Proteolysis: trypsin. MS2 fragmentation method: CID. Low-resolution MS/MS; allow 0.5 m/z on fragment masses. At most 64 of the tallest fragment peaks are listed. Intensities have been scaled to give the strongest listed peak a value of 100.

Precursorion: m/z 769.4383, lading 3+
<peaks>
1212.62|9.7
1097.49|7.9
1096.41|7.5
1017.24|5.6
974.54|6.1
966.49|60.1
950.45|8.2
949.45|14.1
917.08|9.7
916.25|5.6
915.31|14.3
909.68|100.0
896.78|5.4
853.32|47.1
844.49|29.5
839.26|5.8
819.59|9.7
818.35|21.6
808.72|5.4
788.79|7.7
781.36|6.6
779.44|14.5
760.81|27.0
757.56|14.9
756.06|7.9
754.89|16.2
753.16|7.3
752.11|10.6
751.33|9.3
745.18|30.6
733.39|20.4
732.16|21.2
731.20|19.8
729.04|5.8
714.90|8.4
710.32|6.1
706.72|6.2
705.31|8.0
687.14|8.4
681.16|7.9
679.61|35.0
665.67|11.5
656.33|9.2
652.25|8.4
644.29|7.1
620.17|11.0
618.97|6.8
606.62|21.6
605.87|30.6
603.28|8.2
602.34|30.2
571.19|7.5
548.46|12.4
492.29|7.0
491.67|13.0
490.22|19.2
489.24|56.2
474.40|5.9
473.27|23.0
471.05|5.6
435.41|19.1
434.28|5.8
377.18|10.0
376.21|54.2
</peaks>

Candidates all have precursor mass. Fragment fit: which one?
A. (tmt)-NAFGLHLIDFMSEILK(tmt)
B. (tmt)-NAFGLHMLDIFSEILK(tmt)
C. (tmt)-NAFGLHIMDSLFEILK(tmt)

The answer is A.

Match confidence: 0.99
Ion assignments: 376.21 y1 | 489.24 y2 | 602.34 y3 | 818.35 y5 | 949.45 y6 | 1096.41 y7 | 844.49 y12++ | 435.41 b6++ | 491.67 b7++ | 548.46 b8++ | 605.87 b9++ | 679.61 b10++ | 745.18 b11++ | 788.79 b12++ | 853.32 b13++ | 909.68 b14++ | 966.49 b15++ | 710.32 y10-H2O++ | 377.18 y1 iso1 | 490.22 y2 iso1 | 603.28 y3 iso1 | 950.45 y6 iso1